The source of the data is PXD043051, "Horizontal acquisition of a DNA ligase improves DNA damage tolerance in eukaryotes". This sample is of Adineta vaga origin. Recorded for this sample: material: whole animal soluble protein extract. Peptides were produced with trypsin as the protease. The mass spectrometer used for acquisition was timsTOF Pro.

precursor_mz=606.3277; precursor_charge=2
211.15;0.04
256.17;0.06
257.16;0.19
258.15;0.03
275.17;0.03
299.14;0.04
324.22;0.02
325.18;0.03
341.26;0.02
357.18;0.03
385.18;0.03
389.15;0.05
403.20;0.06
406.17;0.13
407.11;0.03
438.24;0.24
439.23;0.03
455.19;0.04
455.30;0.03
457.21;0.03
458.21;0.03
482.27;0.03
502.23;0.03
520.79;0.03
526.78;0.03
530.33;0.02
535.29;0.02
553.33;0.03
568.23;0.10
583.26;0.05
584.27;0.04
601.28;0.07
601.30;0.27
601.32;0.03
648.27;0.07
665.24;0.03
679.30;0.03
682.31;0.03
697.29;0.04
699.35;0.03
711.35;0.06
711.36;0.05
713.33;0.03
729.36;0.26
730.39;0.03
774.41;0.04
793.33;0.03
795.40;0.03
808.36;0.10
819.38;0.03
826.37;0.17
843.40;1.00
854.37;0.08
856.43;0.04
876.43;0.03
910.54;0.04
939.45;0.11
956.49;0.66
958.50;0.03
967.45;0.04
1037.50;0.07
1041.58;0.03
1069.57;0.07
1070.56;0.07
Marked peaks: 275.17 is y2 +QK, 438.24 is y3 +Y, 601.30 is y4 +Y, 729.36 is y5 +Q, 843.40 is y6 +N, 956.49 is y7 +L, 1069.57 is y8 +L, 535.29 is y8^2+, 256.17 is b3 +AAL, 774.41 is b7, 258.15 is y2-NH3, 584.27 is y4-NH3, 826.37 is y6-NH3, 939.45 is y7-NH3, 526.78 is y8-NH3^2+, 406.17 is internal NQY, 455.19 is internal QYY
Candidates, best first:
  AALLNQYYQK (99%)
Elemental formula: C56H86N14O16
Neutral mass: 1210.641 Da